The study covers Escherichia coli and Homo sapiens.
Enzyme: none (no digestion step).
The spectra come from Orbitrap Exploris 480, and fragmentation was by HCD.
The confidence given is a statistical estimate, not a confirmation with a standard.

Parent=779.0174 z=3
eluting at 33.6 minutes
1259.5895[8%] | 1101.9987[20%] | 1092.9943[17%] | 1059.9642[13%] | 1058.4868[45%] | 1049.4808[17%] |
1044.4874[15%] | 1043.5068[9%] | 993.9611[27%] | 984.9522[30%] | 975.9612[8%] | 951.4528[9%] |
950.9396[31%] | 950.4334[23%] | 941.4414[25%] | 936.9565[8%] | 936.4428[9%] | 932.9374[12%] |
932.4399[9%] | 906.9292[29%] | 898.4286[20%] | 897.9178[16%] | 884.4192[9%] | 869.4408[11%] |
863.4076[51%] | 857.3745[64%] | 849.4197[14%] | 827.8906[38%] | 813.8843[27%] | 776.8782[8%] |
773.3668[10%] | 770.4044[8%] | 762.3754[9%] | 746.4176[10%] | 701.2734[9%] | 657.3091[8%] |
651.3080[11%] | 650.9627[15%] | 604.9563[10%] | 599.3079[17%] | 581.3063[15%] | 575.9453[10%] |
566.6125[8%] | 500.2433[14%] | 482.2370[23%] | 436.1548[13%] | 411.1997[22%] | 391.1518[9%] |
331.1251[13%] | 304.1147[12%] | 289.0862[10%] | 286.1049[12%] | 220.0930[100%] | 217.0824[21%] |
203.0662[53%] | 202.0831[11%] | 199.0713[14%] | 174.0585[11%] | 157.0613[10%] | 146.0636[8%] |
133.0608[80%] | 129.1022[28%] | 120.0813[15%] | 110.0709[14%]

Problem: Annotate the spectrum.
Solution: y1 = 133.0608, y2 = 220.0930, b1 = 174.0585, b2 = 289.0862, b3 = 436.1548, b5 = 701.2734, b6 = 857.3745, b16++ = 827.8906, b17++ = 863.4076, b18++ = 906.9292, b20++ = 993.9611, b21++ = 1058.4868, b22++ = 1101.9987, y2-H2O = 202.0831, y2-NH3 = 203.0662, y3-H2O = 331.1251, b18-H2O++ = 897.9178, b19-H2O++ = 941.4414, b20-H2O++ = 984.9522, b21-H2O++ = 1049.4808, b22-H2O++ = 1092.9943, a1 = 146.0636, int SE-H2O = 199.0713, int SE = 217.0824, int SSE-H2O = 286.1049, int SSE = 304.1147, imm H = 110.0709, imm F = 120.0813

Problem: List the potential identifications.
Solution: [Acetyl]-MDFQHRPGGKTGSGGVASSSESN, probability 0.99